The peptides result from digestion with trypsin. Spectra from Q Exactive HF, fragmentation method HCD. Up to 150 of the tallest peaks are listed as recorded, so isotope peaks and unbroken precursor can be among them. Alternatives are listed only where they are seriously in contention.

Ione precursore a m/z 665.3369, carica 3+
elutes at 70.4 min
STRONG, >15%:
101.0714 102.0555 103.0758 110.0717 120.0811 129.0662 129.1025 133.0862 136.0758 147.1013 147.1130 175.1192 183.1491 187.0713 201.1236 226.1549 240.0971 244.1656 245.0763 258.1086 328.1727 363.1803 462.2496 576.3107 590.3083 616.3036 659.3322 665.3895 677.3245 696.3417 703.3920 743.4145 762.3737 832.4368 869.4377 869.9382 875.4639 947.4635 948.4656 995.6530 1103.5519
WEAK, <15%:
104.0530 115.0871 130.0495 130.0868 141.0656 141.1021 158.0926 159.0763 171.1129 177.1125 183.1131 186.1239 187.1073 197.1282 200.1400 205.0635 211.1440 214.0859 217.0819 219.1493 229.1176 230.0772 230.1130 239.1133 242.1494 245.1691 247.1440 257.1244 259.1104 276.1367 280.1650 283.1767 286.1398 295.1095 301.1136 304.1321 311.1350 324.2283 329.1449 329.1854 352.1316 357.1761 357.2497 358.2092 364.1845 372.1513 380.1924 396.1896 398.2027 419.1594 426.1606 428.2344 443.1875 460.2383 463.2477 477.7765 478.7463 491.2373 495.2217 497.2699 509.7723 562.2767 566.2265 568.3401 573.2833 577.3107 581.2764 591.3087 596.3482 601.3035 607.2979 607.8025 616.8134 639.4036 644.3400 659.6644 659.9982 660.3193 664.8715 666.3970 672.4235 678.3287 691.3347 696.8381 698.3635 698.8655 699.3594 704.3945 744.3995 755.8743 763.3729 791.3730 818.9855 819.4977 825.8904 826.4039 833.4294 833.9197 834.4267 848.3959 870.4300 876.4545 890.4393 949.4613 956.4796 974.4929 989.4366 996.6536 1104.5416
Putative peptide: QQAGVDIGNTIIADGSGLSR, carrying a sodium ion in place of a proton (+21.982 Da) at an undetermined site
Chance of being right: 35%
Measured neutral mass: 1992.989 Da
Annotated peaks:
  101.0714 a1
  158.0926 y1-NH3
  175.1192 y1
  239.1133 b2-H2O
  240.0971 b2-NH3
  257.1244 b2
  311.1350 b3-NH3
  358.2092 y3-NH3
  576.3107 y6
  577.3107 y6 iso1
  659.3322 parent-H2O+++
  659.6644 parent-H2O+++ iso1
  659.9982 parent-H2O+++ iso2
  691.3347 y7
  755.8743 y15++
  762.3737 y8
  763.3729 a8
  791.3730 b8
  833.9197 y17++
  834.4267 y17++ iso1
  869.4377 y18++
  869.9382 y18++ iso1
  875.4639 y9
  989.4366 b10-NH3